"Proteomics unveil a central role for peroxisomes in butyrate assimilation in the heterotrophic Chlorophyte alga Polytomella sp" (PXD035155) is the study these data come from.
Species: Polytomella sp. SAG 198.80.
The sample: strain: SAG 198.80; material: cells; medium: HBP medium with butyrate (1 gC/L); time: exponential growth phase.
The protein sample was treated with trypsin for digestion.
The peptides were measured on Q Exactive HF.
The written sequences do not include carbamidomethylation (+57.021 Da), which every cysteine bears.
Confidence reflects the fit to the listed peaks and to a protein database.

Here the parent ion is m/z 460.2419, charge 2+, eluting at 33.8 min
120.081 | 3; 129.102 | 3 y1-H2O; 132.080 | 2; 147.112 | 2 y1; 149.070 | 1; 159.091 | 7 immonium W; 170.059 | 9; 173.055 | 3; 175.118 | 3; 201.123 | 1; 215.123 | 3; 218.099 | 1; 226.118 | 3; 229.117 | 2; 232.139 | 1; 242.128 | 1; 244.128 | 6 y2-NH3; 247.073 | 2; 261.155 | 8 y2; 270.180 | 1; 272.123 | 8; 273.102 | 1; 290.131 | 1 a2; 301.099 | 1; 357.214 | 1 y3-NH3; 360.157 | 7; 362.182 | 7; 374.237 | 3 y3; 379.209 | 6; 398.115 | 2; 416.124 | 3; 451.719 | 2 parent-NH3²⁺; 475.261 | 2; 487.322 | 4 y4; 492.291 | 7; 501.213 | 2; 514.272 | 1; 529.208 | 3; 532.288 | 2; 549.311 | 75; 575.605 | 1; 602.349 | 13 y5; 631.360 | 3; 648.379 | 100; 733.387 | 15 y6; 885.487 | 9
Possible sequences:
1. WMDLLNK	strong, 90%
Mods: none; Chemical formula: C42H66N10O11S; Monoisotopic mass: 918.4633 Da; Mass error: +6.4 ppm; Matched intensity: 19%; Precursor neutral mass: 918.469 Da; Order taken from the database: none
Likely interfering peptide: DGVVGLFGR (2+, m/z 460.25): 173.055: b2, 175.118: y1, 232.139: y2, 272.123: b3, 379.209: y3, 492.291: y4, 549.311: y5, 648.379: y6